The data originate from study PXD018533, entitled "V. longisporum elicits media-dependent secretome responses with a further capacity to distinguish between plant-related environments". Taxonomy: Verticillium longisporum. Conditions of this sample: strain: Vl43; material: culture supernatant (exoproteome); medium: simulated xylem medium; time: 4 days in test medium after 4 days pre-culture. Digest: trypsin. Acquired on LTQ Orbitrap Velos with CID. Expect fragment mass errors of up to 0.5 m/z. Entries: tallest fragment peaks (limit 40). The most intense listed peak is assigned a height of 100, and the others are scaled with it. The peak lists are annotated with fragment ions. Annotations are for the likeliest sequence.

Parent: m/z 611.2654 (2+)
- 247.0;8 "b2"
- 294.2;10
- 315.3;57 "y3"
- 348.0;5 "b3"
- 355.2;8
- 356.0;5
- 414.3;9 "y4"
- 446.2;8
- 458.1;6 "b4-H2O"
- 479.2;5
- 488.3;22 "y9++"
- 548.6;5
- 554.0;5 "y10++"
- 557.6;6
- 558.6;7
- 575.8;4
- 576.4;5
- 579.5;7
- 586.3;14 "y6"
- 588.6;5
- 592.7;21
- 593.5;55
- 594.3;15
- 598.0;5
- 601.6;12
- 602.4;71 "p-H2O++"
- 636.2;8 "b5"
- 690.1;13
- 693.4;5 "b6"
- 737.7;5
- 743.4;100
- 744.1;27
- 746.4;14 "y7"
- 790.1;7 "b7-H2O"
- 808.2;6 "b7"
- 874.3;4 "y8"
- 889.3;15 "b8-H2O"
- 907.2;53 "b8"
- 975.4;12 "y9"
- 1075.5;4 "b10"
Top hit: DMTQC(cam)GDVPAK [99%]
Elemental formula: C48H80N14O19S2; Measured neutral mass: 1220.516 Da